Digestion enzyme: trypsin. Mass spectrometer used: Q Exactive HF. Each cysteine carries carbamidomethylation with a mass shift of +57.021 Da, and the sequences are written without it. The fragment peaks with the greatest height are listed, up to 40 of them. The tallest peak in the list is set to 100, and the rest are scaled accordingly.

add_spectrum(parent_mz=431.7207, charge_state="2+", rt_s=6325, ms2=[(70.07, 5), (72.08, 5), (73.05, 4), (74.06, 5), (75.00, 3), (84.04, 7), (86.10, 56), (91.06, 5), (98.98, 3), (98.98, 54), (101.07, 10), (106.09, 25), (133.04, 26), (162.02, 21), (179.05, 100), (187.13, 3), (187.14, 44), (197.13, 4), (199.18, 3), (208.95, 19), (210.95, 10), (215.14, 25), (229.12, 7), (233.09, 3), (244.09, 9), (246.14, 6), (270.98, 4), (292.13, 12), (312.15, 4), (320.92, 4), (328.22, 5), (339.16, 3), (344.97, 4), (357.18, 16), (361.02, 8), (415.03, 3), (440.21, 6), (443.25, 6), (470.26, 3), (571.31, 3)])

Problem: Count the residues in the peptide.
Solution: 7 amino acid residues.

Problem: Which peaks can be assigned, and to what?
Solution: 179.05 y1 +C | 292.13 y2 +L | 215.14 b2 +TL | 328.22 b3 +L | 443.25 b4 +D | 571.31 b5 +Q | 197.13 b2-H2O | 74.06 a1 | 187.14 a2 | 229.12 internal LD | 244.09 internal DQ | 357.18 internal LDQ | 470.26 internal LLDQ | 84.04 imm(Q-NH3) | 86.10 imm(L/I) | 101.07 imm(Q) | 133.04 imm(C(cam))

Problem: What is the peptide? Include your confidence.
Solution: TLLDQLC - 0.99